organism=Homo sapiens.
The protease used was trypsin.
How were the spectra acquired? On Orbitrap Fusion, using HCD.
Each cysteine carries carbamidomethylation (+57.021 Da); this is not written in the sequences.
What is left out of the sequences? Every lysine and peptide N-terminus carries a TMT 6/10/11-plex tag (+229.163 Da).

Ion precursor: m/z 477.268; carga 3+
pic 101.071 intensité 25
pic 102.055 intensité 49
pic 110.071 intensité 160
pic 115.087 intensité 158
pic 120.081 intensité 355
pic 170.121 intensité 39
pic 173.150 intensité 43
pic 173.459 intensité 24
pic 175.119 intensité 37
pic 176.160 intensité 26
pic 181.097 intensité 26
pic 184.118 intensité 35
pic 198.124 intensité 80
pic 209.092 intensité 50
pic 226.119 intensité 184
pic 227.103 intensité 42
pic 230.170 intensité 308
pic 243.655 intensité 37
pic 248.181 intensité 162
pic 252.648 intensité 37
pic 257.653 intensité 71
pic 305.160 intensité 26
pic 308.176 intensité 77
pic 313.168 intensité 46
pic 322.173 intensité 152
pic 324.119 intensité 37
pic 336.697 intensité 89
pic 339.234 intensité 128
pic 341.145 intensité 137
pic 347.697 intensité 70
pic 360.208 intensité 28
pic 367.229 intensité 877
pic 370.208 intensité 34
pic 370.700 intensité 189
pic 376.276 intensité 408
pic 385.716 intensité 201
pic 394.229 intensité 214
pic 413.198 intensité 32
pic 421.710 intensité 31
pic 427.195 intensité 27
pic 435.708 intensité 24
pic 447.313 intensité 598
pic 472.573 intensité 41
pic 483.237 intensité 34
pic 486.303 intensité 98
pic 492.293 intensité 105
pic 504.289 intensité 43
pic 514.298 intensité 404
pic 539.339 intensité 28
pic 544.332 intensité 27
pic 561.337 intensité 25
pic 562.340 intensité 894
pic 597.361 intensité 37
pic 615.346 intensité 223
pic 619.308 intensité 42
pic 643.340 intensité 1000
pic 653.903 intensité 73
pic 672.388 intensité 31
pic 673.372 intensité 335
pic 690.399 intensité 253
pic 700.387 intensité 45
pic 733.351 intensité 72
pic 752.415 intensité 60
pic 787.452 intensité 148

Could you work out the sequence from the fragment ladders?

Taking the precursor at m/z 477.268 with its charge of 3+, we get a neutral mass of 1428.782 Da.

y ladder as read from the C-terminus, with water plus a proton (19.018) as the base:
y1 376.276: +357.258 = K(+229.16)
y2 447.313: +71.037 = A
y3 562.340: +115.027 = D
y4 690.399: +128.059 = Q
y5 787.452: +97.053 = P
How far from the last y ion to MH+? 642.34 = residues not identified by this step

The b ions, taken from the N-terminus, build up from a proton (1.007):
b1 367.229: +366.222 = H with the terminal +229.16
b2 514.298: +147.069 = F
b3 643.340: +129.042 = E

Peptide matched to the spectrum: HFEPQDAK, computed mass 1428.777 Da.

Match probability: 99%
Peak annotations: Q immonium at 101.071; E immonium at 102.055; H immonium at 110.071; F immonium at 120.081; b1^2 at 184.118; internal-PQ-28 at 198.124; internal-EP-18 at 209.092; internal-PQ at 226.119; internal-EP at 227.103; intact tag at 230.170; b2^2 at 257.653; b3-18^2 at 313.168; b3^2 at 322.173; y4-18^2 at 336.697; a1 at 339.234; internal-PQD at 341.145; b1 at 367.229; b4^2 at 370.700; y1 at 376.276; y5-17^2 at 385.716; y5^2 at 394.229; y2 at 447.313; b6-18^2 at 483.237; a2 at 486.303; b2 at 514.298; y3-18 at 544.332; y3 at 562.340; a3 at 615.346; b3 at 643.340; y4-18 at 672.388; y4-17 at 673.372; y4 at 690.399; y5 at 787.452